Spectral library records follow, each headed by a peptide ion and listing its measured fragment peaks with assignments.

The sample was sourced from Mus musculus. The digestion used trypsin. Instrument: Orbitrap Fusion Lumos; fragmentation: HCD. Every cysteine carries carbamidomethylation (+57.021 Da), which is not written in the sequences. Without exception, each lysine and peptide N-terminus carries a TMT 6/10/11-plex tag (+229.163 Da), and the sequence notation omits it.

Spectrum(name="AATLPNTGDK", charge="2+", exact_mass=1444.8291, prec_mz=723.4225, mz=np.array([860.47, 473.29, 586.38, 1020.44, 1287.71, 447.31, 230.17, 445.30, 374.22, 178.20, 973.55, 999.53, 1290.72, 659.39, 558.38, 649.37, 242.15, 1216.67, 763.42, 376.28, 384.28, 301.21, 287.19, 702.34, 346.23, 923.39, 562.34, 1270.69, 1017.54, 171.11, 175.12, 714.42, 1159.65, 414.16, 606.28, 714.91, 842.46, 797.47, 214.12, 843.44, 313.19, 455.28, 472.31, 285.19, 631.31, 705.35, 212.10, 706.35, 1269.70, 327.20, 774.38, 989.51, 523.34, 1145.63, 188.16, 866.37, 230.11, 176.16, 1003.42, 1273.70, 1072.62, 1199.65, 259.20, 430.74]), intensity=np.array([1.00, 0.58, 0.57, 0.35, 0.35, 0.33, 0.31, 0.27, 0.24, 0.20, 0.17, 0.16, 0.12, 0.11, 0.11, 0.10, 0.09, 0.08, 0.08, 0.08, 0.07, 0.07, 0.07, 0.07, 0.07, 0.06, 0.05, 0.05, 0.05, 0.05, 0.05, 0.04, 0.04, 0.04, 0.04, 0.04, 0.04, 0.04, 0.04, 0.04, 0.04, 0.04, 0.03, 0.03, 0.03, 0.03, 0.03, 0.02, 0.02, 0.02, 0.02, 0.02, 0.02, 0.02, 0.02, 0.02, 0.02, 0.02, 0.02, 0.02, 0.02, 0.02, 0.02, 0.02]), annotation=["y6", "b3", "b4", "", "", "", "tag ion", "a3", "", "", "y7", "", "", "", "a4", "y4", "", "", "y5", "y1", "", "b1", "", "", "", "", "", "", "", "", "", "precursor-H2O 2+", "", "", "", "precursor-NH3 2+", "y6-H2O", "b6", "", "y6-NH3", "", "b3-H2O", "", "", "", "", "int. PN", "", "", "", "", "", "", "y9", "", "", "", "", "", "", "", "", "", "y6 2+"])
Assignment confidence: 99%

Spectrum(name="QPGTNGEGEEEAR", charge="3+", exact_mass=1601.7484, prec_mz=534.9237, mz=np.array([358.23, 690.30, 178.20, 504.24, 512.30, 246.16, 876.37, 178.21, 330.23, 175.12, 375.20, 613.35, 784.42, 392.71, 230.17, 633.28, 187.07, 819.35, 727.39, 355.20, 595.34, 332.68, 307.18, 205.63, 383.71, 585.36, 159.08, 569.32, 284.18, 990.41, 801.34, 141.07, 298.17, 256.66, 766.41, 247.20, 672.29, 241.08, 238.08, 340.16, 955.37, 486.23, 355.69, 484.31, 868.44, 953.45, 158.09, 229.13, 1180.15, 675.55, 913.45, 409.67, 1088.19, 655.27, 1479.85, 493.21, 260.46, 297.46, 238.12, 630.38, 675.69, 505.10, 172.07, 151.32]), intensity=np.array([1.00, 0.79, 0.34, 0.32, 0.28, 0.26, 0.25, 0.20, 0.19, 0.17, 0.17, 0.16, 0.13, 0.12, 0.12, 0.11, 0.11, 0.10, 0.10, 0.10, 0.09, 0.08, 0.08, 0.07, 0.06, 0.06, 0.06, 0.06, 0.06, 0.06, 0.06, 0.05, 0.05, 0.05, 0.04, 0.04, 0.04, 0.04, 0.04, 0.04, 0.04, 0.04, 0.04, 0.04, 0.04, 0.03, 0.03, 0.03, 0.03, 0.03, 0.03, 0.03, 0.03, 0.03, 0.03, 0.03, 0.03, 0.03, 0.03, 0.03, 0.03, 0.03, 0.03, 0.03]), annotation=["b1", "y6", "", "y4", "b3", "y2", "y8", "", "a1", "y1", "y3", "b4", "b6", "", "tag ion", "y5", "int. GE", "y7", "b5", "", "b4-H2O", "", "", "", "", "a4", "int. GT", "", "", "y9", "y7-H2O", "int. GT-H2O", "", "", "b6-H2O", "", "y6-H2O", "", "", "", "", "y4-H2O", "", "a3", "", "b8-NH3", "y1-NH3", "y2-NH3", "", "", "b7", "", "", "", "", "", "", "", "", "", "", "", "int. NG", ""])
Assignment confidence: 99%